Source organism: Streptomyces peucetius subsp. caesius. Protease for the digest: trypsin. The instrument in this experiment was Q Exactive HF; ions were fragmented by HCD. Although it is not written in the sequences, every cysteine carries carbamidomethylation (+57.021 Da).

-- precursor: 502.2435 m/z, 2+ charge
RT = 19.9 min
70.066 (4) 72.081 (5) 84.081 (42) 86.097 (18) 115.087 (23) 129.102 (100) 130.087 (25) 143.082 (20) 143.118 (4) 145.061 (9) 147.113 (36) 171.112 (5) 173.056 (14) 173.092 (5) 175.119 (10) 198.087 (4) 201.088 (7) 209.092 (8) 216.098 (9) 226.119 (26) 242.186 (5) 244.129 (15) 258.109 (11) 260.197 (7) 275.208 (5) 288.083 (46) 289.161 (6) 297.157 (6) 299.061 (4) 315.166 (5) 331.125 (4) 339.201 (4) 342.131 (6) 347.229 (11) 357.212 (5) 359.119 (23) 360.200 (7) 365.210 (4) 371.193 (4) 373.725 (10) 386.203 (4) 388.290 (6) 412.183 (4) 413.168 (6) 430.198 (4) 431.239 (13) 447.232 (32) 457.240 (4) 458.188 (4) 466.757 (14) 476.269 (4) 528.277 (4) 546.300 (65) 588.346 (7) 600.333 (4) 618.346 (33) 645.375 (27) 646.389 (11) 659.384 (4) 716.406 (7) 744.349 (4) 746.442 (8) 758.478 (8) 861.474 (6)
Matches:
#1 DGDAVVSAGGR (confidence 99%)
Modified residues: none; Monoisotopic mass: 1002.4730 Da; Neutral mass: 1002.472 Da; Stretches of unproven order: D1-G2
Fragment annotation: 72.081 imm(V) | 145.061 a2 | 173.056 b2 | 175.119 y1 | 198.087 int. SAG-H2O | 216.098 int. SAG | 288.083 b3 | 289.161 y3 | 315.166 int. VSAG | 331.125 a4 | 357.212 int. AVVS | 359.119 b4 | 360.200 y4 | 447.232 y5 | 458.188 b5 | 546.300 y6 | 645.375 y7 | 716.406 y8